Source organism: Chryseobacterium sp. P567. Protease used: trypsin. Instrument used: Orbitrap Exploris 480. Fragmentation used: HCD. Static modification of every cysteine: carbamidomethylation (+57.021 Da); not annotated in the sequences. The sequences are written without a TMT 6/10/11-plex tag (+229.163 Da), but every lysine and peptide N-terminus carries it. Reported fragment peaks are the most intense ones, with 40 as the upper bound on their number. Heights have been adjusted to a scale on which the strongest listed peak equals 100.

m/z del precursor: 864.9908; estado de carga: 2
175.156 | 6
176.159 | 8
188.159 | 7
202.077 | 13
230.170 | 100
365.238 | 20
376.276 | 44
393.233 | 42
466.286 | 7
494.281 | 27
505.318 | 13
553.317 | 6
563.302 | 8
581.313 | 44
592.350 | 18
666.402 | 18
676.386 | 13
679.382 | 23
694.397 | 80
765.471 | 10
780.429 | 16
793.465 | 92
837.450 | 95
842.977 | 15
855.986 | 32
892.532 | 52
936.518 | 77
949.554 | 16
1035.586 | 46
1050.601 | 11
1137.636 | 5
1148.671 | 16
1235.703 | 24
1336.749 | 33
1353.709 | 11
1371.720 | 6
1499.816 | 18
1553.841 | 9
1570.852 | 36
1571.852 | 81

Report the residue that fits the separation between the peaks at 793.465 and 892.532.
The match is valine (V): gap 99.067, residue mass 99.068.

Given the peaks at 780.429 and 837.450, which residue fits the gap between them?
The difference is 57.021, which corresponds to glycine (G), residue mass 57.021.

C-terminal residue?
Lysine (K)

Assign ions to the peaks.
376.276 y1; 505.318 y2; 592.350 y3; 679.382 y4; 780.429 y5; 837.450 y6; 936.518 y7; 1035.586 y8; 1148.671 y9; 1235.703 y10; 1336.749 y11; 393.233 b1; 494.281 b2; 581.313 b3; 694.397 b4; 793.465 b5; 892.532 b6; 949.554 b7; 1050.601 b8; 1137.636 b9; 1353.709 b11; 563.302 b3-H2O; 676.386 b4-H2O; 365.238 a1; 466.286 a2; 553.317 a3; 666.402 a4; 765.471 a5; 855.986 parent-H2O++; 230.170 tag ion

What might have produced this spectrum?
* YTSLVVGTSSEK [0.99]